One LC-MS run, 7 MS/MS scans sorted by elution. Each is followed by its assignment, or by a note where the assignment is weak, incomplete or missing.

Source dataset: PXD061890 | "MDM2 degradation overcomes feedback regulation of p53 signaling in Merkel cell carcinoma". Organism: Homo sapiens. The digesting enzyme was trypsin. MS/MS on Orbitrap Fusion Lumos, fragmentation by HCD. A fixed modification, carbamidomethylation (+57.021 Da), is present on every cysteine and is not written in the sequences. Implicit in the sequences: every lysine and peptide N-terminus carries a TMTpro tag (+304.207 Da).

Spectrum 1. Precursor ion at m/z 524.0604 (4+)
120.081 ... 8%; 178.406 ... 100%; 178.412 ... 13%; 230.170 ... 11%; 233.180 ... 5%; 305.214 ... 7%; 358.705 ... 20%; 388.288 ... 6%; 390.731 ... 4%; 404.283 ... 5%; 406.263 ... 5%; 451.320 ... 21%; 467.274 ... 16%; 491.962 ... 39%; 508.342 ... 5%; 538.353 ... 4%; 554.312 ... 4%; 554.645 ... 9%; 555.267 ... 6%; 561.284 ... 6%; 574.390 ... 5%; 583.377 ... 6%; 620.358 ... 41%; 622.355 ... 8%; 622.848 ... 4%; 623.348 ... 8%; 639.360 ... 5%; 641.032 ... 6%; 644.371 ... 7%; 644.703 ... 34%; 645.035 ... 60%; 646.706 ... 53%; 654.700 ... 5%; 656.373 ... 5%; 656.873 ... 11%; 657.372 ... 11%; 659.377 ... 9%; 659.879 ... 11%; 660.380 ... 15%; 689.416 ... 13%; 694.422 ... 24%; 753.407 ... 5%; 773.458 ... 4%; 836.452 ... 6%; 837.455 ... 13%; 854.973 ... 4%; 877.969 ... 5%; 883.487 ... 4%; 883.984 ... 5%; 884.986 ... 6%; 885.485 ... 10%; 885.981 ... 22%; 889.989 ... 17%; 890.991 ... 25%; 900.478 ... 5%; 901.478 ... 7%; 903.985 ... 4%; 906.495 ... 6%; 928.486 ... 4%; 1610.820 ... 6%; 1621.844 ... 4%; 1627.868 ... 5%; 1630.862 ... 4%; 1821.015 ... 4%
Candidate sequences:
1. TVDLKPDWGK, carrying a sodium ion in place of a proton (+21.982 Da) at an undetermined site (strong, 90%)
Measured neutral mass: 2092.212 Da
Identified fragments: cleaved tag at 305.21 | b1+ at 406.26 | y1+ at 451.32 | y7+++ at 491.96 | y2+ at 508.34 | b5++ at 583.38 | b3+ at 620.36 | y3+ at 694.42 | y5+ at 928.49

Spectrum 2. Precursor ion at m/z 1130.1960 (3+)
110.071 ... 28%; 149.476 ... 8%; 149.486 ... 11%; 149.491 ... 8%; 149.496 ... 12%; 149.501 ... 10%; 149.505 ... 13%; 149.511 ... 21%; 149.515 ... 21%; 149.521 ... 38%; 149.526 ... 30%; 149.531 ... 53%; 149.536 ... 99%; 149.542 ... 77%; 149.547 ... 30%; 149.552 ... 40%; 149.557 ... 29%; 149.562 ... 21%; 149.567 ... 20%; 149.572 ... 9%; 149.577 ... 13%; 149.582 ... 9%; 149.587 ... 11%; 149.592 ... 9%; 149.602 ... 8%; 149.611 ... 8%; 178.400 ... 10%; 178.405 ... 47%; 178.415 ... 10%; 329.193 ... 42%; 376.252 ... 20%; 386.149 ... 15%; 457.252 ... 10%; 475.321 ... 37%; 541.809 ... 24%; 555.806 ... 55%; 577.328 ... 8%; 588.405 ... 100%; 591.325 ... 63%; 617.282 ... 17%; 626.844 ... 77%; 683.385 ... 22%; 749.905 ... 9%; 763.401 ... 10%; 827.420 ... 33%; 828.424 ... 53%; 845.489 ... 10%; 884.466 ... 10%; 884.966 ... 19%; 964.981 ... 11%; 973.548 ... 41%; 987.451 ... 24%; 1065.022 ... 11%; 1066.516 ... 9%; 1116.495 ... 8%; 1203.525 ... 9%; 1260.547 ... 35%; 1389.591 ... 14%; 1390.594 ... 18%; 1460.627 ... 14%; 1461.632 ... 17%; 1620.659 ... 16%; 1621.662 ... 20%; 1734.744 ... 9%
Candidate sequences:
1. AVLPCQHAALCELCAEGSECPICQPGR with an M+1 precursor (very strong, 99%)
Mods: only the fixed ones
Theoretical neutral mass: 3386.5623 Da
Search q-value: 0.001
Measured neutral mass: 3387.566 Da (M+1 peak)
Identified fragments: immonium H at 110.07 | y3+ at 329.19 | b1+ at 376.25 | internal-PCQ at 386.15 | y4+ at 457.25 | b2+ at 475.32 | b7++ at 555.81 | b3+ at 588.41 | b8++ at 591.33 | y5+ at 617.28 | b9++ at 626.84 | b10++ at 683.39 | b11++ at 763.40 | y7+ at 827.42 | y7+ iso1 at 828.42 | b5+ at 845.49 | b13++ at 884.47 | b13++ iso1 at 884.97 | b6+ at 973.55 | y8+ at 987.45 | y9+ at 1116.50 | y10+ at 1203.53 | y11+ at 1260.55 | y12+ at 1389.59 | y12+ iso1 at 1390.59 | y13+ at 1460.63 | y13+ iso1 at 1461.63 | y14+ at 1620.66 | y14+ iso1 at 1621.66

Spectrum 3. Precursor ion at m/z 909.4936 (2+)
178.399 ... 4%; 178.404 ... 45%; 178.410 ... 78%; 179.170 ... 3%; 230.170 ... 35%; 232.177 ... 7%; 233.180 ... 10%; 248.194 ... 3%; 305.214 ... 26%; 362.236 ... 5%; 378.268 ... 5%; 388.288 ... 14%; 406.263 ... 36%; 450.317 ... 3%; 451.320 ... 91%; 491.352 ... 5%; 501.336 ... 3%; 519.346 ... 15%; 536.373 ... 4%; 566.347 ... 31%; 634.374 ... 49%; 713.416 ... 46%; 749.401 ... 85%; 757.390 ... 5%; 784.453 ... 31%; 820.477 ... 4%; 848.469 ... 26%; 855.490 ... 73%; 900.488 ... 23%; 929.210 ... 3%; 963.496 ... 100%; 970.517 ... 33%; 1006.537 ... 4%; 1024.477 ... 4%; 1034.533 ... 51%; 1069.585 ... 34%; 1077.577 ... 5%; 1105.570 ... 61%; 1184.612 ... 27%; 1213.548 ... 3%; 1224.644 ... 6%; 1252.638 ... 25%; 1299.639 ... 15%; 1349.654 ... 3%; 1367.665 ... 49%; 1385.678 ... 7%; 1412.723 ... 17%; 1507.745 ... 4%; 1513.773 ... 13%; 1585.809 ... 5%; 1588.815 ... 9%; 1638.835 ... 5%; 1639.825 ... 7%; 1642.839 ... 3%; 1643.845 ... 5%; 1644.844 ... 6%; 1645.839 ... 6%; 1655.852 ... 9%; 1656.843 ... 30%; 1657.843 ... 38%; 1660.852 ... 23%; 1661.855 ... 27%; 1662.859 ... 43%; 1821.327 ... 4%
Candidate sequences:
1. TLDDVDAAFDK (very strong, 99%)
Mods: only the fixed ones
Theoretical neutral mass: 1816.9704 Da
Error: +1.2 ppm
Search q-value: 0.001
Measured neutral mass: 1816.973 Da
Identified fragments: cleaved tag at 305.21 | a1+ at 378.27 | b1+ at 406.26 | y1+ at 451.32 | a2+ at 491.35 | b2-H2O+ at 501.34 | b2+ at 519.35 | y2+ at 566.35 | b3+ at 634.37 | y3+ at 713.42 | b4+ at 749.40 | y4+ at 784.45 | a5+ at 820.48 | b5+ at 848.47 | y5+ at 855.49 | parent-H2O++ at 900.49 | b6+ at 963.50 | y6+ at 970.52 | a7+ at 1006.54 | b7+ at 1034.53 | y7+ at 1069.59 | a8+ at 1077.58 | b8+ at 1105.57 | y8+ at 1184.61 | a9+ at 1224.64 | b9+ at 1252.64 | y9+ at 1299.64 | b10-H2O+ at 1349.65 | b10+ at 1367.67 | y10+ at 1412.72

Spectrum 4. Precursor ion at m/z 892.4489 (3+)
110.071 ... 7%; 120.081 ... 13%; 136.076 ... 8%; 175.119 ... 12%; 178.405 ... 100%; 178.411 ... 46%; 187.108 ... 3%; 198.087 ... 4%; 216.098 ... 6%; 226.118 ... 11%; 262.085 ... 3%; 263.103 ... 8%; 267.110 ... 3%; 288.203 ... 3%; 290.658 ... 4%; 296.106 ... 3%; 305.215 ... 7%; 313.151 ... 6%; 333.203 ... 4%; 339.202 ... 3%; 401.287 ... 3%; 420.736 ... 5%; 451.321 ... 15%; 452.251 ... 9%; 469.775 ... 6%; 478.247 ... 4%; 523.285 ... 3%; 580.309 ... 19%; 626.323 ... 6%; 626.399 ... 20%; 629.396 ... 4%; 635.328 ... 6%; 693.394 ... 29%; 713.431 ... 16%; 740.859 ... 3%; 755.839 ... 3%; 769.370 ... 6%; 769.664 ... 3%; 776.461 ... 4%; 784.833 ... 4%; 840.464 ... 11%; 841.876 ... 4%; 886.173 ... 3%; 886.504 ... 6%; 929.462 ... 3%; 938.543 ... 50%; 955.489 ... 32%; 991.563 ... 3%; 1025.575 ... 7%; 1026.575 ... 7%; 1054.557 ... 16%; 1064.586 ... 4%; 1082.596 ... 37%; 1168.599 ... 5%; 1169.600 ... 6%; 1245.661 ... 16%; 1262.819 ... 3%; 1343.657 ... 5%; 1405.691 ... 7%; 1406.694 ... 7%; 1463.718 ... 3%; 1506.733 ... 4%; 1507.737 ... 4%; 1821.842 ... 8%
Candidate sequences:
1. M[Oxidation]AGIFDVNTCYGSPQSPQLIR with an M+1 precursor (very strong, 99%)
Mods: oxidation on M1
Theoretical neutral mass: 2673.3215 Da
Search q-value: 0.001
Measured neutral mass: 2674.325 Da (M+1 peak)
Identified fragments: immonium F at 120.08 | immonium Y at 136.08 | y1+ at 175.12 | internal-NT-H2O at 198.09 | internal-NT at 216.10 | internal-PQ at 226.12 | internal-TC at 262.09 | internal-FD at 263.10 | y2+ at 288.20 | cleaved tag at 305.22 | internal-SPQ at 313.15 | internal-PQL at 339.20 | y3+ at 401.29 | b1+ at 452.25 | y8++ at 469.78 | b2+ at 523.29 | b3+ at 580.31 | y5+ at 626.40 | b4-CH4SO+ at 629.40 | b4+ at 693.39 | y6+ at 713.43 | b5-CH4SO+ at 776.46 | b5+ at 840.46 | y8+ at 938.54 | b6+ at 955.49 | y9+ at 1025.58 | y9+ iso1 at 1026.58 | b7+ at 1054.56 | y10-H2O+ at 1064.59 | y10+ at 1082.60 | b8+ at 1168.60 | b8+ iso1 at 1169.60 | y11+ at 1245.66 | y12+ at 1405.69 | y12+ iso1 at 1406.69 | y13+ at 1506.73 | y13+ iso1 at 1507.74

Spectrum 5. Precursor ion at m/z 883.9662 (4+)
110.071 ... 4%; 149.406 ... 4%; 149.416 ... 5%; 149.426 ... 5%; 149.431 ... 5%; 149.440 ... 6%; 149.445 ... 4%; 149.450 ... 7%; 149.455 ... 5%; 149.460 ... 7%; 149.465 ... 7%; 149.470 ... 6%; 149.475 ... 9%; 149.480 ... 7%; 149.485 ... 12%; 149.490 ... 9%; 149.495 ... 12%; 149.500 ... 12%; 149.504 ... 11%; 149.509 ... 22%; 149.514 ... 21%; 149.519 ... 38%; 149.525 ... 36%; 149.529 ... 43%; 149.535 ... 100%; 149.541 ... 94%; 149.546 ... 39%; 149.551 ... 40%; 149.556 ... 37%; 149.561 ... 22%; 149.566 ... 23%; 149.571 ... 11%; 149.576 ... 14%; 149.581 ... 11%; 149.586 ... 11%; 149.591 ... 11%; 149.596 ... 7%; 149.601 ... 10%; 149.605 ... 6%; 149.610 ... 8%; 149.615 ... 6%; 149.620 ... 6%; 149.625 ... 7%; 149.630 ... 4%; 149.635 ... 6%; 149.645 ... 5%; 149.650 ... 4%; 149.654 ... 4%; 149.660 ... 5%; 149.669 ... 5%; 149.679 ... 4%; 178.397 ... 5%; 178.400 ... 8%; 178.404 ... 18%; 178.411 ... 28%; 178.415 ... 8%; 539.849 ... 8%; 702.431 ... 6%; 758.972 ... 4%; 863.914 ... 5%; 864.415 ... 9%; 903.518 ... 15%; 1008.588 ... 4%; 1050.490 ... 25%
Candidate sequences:
1. NINKPLDISSDPLNQSHPSGMLCVMR with an M+1 precursor (weak, 60%)
Measured neutral mass: 3531.836 Da (M+1 peak)
Identified fragments: immonium H at 110.07 | b4++ at 539.85 | b7++ at 702.43 | b8++ at 758.97 | y15++ at 863.91 | y15++ iso1 at 864.42 | b11++ at 903.52 | b13++ at 1008.59 | y9+ at 1050.49

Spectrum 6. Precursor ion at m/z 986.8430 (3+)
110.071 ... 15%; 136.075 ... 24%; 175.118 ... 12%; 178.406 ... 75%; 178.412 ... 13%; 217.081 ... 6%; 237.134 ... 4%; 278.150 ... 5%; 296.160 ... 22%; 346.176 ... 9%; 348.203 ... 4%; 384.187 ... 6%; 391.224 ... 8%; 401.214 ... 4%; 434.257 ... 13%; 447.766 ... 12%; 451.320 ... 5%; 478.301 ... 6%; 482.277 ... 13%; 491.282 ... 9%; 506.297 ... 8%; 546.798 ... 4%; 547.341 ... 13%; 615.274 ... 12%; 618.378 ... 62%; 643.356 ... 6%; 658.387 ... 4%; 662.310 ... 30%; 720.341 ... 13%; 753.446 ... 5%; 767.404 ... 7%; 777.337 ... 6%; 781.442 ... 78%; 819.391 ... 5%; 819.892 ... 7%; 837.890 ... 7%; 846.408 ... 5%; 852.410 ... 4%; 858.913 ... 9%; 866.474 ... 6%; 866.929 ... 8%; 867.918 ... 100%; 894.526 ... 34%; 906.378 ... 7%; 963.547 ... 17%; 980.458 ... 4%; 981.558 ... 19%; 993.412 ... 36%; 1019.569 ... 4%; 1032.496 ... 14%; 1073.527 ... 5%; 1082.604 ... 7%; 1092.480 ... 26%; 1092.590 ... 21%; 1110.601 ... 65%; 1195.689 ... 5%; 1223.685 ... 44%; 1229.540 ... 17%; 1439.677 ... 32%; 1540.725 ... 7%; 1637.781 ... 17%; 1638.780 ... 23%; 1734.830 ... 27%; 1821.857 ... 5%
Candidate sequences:
1. ELAYLSELPPTPLHVSEDSSSPER with an M+1 precursor (very strong, 99%)
Mods: only the fixed ones
Theoretical neutral mass: 2956.4990 Da
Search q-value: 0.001
Measured neutral mass: 2957.507 Da (M+1 peak)
Identified fragments: immonium H at 110.07 | immonium Y at 136.08 | y1+ at 175.12 | internal-SE at 217.08 | internal-HV at 237.13 | internal-PPT-H2O at 278.15 | internal-PPT at 296.16 | internal-PLH at 348.20 | y3-NH3+ at 384.19 | y3+ at 401.21 | b1+ at 434.26 | internal-PPTPL at 506.30 | b2+ at 547.34 | y11++ at 615.27 | b3+ at 618.38 | internal-PPTPLH at 643.36 | y6+ at 662.31 | y13++ at 720.34 | a4+ at 753.45 | y7+ at 777.34 | b4+ at 781.44 | y15++ at 819.39 | y15++ iso1 at 819.89 | y16-H2O++ at 858.91 | y16++ at 867.92 | b5+ at 894.53 | y8+ at 906.38 | b6-H2O+ at 963.55 | b6+ at 981.56 | y9+ at 993.41 | y19++ at 1032.50 | a7+ at 1082.60 | y10+ at 1092.48 | b7-H2O+ at 1092.59 | b7+ at 1110.60 | a8+ at 1195.69 | b8+ at 1223.69 | y11+ at 1229.54 | y13+ at 1439.68 | y14+ at 1540.73 | y15+ at 1637.78 | y15+ iso1 at 1638.78 | y16+ at 1734.83

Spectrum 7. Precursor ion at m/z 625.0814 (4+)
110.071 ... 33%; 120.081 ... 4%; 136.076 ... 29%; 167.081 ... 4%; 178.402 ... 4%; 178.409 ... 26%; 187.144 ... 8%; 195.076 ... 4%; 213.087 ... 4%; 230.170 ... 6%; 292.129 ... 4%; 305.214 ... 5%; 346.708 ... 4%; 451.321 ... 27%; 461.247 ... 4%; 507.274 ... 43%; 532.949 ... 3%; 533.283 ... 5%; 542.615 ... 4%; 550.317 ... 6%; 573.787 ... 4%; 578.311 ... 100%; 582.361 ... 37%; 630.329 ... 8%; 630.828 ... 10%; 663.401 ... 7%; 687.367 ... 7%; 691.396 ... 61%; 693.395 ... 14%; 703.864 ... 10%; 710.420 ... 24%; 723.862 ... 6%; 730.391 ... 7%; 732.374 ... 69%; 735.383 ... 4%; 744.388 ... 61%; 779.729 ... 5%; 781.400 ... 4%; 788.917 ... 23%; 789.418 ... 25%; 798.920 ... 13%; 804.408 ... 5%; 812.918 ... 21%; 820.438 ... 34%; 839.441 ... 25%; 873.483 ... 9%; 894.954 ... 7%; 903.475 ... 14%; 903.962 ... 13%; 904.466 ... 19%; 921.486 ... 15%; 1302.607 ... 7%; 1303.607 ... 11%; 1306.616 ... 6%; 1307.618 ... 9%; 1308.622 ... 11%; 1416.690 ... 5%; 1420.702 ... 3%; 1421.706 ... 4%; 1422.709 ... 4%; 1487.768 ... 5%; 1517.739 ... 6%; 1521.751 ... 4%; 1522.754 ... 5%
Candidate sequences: none found
Measured neutral mass: 2496.296 Da